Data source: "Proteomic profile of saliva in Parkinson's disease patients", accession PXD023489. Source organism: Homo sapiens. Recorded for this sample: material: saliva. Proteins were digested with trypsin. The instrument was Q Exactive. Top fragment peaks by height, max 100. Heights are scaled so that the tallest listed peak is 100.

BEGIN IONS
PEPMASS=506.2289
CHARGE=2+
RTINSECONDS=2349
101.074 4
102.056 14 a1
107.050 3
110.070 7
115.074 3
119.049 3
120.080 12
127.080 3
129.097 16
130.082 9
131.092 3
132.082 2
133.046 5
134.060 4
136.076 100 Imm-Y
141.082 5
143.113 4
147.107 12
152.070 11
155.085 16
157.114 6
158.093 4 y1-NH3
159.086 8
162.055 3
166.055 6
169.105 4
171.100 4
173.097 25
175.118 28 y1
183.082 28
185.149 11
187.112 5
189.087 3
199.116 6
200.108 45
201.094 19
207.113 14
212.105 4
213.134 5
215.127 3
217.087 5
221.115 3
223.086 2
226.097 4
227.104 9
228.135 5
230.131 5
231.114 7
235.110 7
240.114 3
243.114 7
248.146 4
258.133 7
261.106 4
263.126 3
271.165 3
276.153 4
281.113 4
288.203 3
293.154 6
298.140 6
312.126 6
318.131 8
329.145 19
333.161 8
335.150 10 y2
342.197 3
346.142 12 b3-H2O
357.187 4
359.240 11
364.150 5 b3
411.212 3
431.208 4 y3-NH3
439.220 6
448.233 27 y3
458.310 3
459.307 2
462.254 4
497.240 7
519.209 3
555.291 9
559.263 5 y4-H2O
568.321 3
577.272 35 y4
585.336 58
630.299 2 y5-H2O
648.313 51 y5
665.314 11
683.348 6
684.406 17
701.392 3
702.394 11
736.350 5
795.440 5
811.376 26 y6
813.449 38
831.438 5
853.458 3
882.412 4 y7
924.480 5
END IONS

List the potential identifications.
EAYAELC[+57.0215]R
Est. probability: 90%
Could also be: n/a

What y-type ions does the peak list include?
y1, y2, y3, y4, y5, y6 and y7.